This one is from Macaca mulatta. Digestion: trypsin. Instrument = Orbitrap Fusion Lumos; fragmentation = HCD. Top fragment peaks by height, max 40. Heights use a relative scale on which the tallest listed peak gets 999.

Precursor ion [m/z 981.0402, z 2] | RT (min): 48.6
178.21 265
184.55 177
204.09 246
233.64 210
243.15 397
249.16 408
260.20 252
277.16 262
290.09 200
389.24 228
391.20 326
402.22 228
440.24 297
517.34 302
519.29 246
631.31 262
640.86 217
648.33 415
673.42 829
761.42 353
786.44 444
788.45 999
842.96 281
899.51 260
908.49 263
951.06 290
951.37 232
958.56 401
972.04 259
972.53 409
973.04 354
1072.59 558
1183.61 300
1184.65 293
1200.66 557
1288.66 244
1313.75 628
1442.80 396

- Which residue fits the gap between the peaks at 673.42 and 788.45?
  With a residue mass of 115.03, asparagine (N) with deamidation matches the gap of 115.03.

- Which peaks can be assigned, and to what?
  260.20: y2 +IK, 389.24: y3 +E, 517.34: y4 +K, 673.42: y6 +GV, 788.45: y7 +N(deam), 958.56: y9 +AV, 1072.59: y10 +N, 1200.66: y11 +Q, 1313.75: y12 +I, 1442.80: y13 +E, 842.96: y15++ +NK, 899.51: y16++ +L, 277.16: b2 +YL, 391.20: b3 +N, 519.29: b4 +K, 648.33: b5 +E, 761.42: b6 +I, 1288.66: b11, 1183.61: y11-NH3, 631.31: b5-NH3, 249.16: a2, 972.04: prec-H2O++, 972.53: prec-NH3++, 243.15: int NK

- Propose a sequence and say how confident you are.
  YLNKEIQNAVN(deam)GVKEIK (99%)

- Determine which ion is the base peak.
  m/z 788.45 is assigned as y7, that is, the last 7 residues (NGVKEIK), charge 1+.

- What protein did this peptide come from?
  Clusterin (CLU, A0A5F7ZJ02), residues 81 to 97.

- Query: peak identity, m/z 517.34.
  m/z 517.34: y4, the last 4 residues (KEIK), charge 1+.